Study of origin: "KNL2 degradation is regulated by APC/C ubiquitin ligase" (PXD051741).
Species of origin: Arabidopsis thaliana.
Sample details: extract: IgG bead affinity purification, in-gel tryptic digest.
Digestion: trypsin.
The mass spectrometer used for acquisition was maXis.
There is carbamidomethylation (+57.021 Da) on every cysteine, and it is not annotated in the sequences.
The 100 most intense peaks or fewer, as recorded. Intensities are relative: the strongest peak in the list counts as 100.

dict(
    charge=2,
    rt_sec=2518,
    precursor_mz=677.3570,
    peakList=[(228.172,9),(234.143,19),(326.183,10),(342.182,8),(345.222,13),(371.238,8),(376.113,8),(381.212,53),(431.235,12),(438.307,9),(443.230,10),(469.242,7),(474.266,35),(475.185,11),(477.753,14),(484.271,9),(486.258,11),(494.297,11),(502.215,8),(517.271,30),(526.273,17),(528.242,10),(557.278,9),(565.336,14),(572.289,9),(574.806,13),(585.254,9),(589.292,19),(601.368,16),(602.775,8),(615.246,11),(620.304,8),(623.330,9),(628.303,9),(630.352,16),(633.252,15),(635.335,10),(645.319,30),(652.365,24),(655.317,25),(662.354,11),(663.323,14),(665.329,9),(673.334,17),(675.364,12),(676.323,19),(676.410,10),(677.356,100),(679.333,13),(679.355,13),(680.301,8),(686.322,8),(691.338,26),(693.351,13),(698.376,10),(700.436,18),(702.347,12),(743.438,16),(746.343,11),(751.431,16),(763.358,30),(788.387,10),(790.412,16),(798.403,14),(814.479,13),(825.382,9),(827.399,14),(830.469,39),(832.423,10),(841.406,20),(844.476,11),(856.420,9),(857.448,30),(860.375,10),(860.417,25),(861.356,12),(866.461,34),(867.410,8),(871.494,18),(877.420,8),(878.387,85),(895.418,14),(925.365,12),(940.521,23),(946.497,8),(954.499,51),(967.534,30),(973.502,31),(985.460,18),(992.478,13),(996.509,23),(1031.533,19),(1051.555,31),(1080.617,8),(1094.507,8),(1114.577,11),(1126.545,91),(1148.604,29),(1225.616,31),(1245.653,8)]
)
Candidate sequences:
1) KVMEDVSAIFSK - 99%
Theoretical neutral mass: 1352.7010 Da; Precursor mass error: -1.1 ppm; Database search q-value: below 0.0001; Precursor neutral mass: 1352.699 Da; Order not fixed by the main ion series: M3-E4, S11-K12
Peak annotations:
b2: 228.172
y2: 234.143
b3-NH3: 342.182
y3: 381.212
VMED internal: 475.185
y4: 494.297
y5: 565.336
y6-NH3: 635.335
y6: 652.365
parent²⁺: 677.356
b6: 702.347
y7: 751.431
a8: 832.423
b8: 860.417
y8: 866.461
b9: 973.502
y10: 1126.545
y11: 1225.616